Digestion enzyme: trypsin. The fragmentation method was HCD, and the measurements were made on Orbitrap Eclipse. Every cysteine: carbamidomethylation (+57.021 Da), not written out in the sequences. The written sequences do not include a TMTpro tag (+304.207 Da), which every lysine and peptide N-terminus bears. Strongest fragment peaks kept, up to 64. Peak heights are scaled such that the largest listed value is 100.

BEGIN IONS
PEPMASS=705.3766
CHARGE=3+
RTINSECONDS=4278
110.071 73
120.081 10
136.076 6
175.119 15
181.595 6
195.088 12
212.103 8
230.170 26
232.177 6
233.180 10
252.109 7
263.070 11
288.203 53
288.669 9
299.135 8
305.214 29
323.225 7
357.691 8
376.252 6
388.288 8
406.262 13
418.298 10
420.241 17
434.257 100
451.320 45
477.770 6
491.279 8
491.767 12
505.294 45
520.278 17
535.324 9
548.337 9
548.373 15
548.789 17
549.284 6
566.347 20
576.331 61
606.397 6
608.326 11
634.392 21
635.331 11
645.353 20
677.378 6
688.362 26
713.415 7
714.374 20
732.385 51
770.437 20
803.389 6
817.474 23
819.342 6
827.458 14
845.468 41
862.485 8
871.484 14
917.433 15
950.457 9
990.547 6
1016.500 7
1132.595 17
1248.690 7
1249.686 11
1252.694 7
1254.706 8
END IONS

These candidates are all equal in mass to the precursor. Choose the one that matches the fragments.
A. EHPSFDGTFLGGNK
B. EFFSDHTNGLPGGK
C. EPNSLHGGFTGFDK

C.

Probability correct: 0.99
What each peak is:
b1 434.26
Imm-H 110.07
b4 732.39
y1 451.32
b5 845.47
cleaved tag 305.21
a5 817.47
b3 645.35
b4-H2O 714.37
y4 770.44
y2 566.35
y8 1132.60
b7(2+) 520.28
b8(2+) 548.79
y5 871.48
b5-H2O 827.46
a1 406.26
internal HG 195.09
b6(2+) 491.77
y9(2+) 635.33
Imm-F 120.08
y2-H2O 548.34
internal PNS 299.14
internal PN 212.10
internal HGG 252.11
y3 713.42